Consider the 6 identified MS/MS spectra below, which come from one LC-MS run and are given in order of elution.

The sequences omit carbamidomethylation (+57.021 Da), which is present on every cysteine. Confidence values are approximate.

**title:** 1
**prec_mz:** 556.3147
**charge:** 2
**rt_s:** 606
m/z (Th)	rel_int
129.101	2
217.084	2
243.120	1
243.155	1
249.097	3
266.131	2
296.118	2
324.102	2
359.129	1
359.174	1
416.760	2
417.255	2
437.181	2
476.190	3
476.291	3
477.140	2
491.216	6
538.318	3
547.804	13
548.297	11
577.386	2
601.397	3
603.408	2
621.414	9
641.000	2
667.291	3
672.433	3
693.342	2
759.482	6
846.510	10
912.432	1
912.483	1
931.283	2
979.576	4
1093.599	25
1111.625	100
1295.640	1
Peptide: QHSSASIILR (prob. 90%)
Backbone bonds with an ion: 4 of 9
Fragment annotation: 601.397 = y5, 672.433 = y6, 759.482 = y7, 846.510 = y8, 249.097 = b2-NH3, 693.342 = b7-H2O, 547.804 = precursor-NH3^2, 1111.625 = precursor

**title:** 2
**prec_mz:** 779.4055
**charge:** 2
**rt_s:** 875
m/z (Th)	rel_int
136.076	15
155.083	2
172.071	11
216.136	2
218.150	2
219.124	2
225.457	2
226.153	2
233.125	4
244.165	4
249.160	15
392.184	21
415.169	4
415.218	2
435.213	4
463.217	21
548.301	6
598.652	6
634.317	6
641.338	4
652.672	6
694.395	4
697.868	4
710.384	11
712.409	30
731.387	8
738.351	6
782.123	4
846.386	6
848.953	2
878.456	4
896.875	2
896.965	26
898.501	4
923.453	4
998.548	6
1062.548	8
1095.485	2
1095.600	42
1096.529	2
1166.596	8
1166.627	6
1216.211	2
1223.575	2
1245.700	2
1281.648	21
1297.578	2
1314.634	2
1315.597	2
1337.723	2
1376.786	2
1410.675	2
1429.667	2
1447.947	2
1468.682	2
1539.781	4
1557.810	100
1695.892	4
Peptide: YIDAPTNAPGWKPK (prob. 99%)
Backbone bonds with an ion: 7 of 13
Fragment annotation: 244.165 = y2, 712.409 = y6, 998.548 = y9, 1095.600 = y10, 548.301 = y10^2, 1166.627 = y11, 1281.648 = y12, 641.338 = y12^2, 697.868 = y13^2, 392.184 = b3, 463.217 = b4, 846.386 = b8, 1314.634 = b12, 226.153 = y2-H2O, 249.160 = a2, 1557.810 = precursor, 136.076 = immonium Y

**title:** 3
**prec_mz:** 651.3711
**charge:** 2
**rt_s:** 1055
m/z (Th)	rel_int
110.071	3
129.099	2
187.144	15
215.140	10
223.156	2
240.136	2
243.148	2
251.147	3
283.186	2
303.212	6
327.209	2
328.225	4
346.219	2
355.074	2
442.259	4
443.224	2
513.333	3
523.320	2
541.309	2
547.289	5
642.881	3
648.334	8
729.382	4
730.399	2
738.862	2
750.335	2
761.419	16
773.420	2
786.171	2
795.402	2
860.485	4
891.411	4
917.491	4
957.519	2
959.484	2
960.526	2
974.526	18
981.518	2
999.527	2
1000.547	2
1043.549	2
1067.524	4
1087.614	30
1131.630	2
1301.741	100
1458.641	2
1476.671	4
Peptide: TLLGGVITEDRK (prob. 90%)
Backbone bonds with an ion: 8 of 11
Fragment annotation: 303.212 = y2, 547.289 = y4, 648.334 = y5, 761.419 = y6, 860.485 = y7, 917.491 = y8, 974.526 = y9, 1087.614 = y10, 215.140 = b2, 328.225 = b3, 442.259 = b5, 999.527 = b10, 957.519 = y9-NH3, 523.320 = b6-H2O, 981.518 = b10-H2O, 187.144 = a2, 1301.741 = precursor

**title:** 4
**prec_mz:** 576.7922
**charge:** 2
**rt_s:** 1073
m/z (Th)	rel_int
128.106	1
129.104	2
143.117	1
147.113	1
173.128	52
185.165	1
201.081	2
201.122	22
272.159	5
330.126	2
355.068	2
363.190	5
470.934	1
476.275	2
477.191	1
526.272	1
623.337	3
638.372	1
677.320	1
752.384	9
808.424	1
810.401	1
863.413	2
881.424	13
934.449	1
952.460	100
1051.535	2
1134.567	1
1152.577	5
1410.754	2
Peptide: TVAEEFISEK (prob. 99%)
Backbone bonds with an ion: 8 of 9
Fragment annotation: 147.113 = y1, 363.190 = y3, 476.275 = y4, 623.337 = y5, 752.384 = y6, 881.424 = y7, 952.460 = y8, 1051.535 = y9, 526.272 = y9^2, 201.122 = b2, 272.159 = b3, 677.320 = b6, 129.104 = y1-H2O, 863.413 = y7-H2O, 934.449 = y8-H2O, 173.128 = a2, 1152.577 = precursor

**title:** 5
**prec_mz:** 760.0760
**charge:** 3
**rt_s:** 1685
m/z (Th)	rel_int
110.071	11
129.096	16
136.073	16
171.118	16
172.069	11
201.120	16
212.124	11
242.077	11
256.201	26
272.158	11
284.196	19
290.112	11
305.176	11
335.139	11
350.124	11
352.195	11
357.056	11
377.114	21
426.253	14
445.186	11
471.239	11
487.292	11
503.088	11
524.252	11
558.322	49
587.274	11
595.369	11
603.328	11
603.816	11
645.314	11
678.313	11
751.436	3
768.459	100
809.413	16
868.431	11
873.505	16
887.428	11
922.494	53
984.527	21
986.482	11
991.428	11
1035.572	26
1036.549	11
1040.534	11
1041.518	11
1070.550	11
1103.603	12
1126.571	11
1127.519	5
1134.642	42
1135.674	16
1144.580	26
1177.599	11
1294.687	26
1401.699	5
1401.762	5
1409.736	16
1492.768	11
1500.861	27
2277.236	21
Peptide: TVTADHIAILVCDTPIPGVASK (prob. 90%)
Backbone bonds with an ion: 9 of 21
Fragment annotation: 558.322 = y6, 768.459 = y8, 984.527 = y10, 1144.580 = y11, 201.120 = b2, 809.413 = b8, 922.494 = b9, 1035.572 = b10, 1134.642 = b11, 1294.687 = b12, 1409.736 = b13, 751.436 = y8-NH3, 426.253 = y9-H2O^2, 1126.571 = y11-H2O, 1127.519 = y11-NH3, 1492.768 = b14-H2O, 272.158 = internal VTA, 377.114 = internal CDT, 110.071 = immonium H

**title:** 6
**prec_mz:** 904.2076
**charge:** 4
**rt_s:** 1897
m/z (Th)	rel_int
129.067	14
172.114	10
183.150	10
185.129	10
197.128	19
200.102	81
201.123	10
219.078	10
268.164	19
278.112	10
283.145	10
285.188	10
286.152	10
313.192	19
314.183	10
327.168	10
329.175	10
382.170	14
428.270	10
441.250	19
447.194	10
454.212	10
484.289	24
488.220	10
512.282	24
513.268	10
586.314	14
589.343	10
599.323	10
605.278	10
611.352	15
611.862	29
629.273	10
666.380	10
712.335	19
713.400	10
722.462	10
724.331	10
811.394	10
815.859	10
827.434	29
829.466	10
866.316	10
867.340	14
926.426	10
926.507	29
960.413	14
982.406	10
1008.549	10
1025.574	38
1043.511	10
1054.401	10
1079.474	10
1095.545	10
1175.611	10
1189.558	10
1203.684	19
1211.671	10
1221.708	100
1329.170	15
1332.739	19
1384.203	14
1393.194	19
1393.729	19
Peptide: GAALQASMVESFDEEEIKESLQPVVVNTQHLSK (prob. 90%)
Backbone bonds with an ion: 13 of 32
Fragment annotation: 484.289 = y4, 713.400 = y6, 827.434 = y7, 926.507 = y8, 1025.574 = y9, 1221.708 = y11, 611.352 = y11^2, 1393.194 = y24^2, 129.067 = b2, 200.102 = b3, 313.192 = b4, 441.250 = b5, 512.282 = b6, 599.323 = b7, 1008.549 = y9-NH3, 1203.684 = y11-H2O, 1332.739 = y12-NH3, 666.380 = y12-H2O^2, 1384.203 = y24-H2O^2, 712.335 = b8-H2O, 185.129 = internal AL, 197.128 = internal PV, 201.123 = internal SL, 219.078 = internal SM, 447.194 = internal SMVE

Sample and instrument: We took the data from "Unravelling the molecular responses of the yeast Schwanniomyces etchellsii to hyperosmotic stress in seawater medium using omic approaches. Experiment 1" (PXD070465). Sample details: organism: Schwanniomyces etchellsii; strain: CECT 11406; material: yeast cells. The proteins were cleaved with trypsin. For these measurements the instrument was TripleTOF 6600+.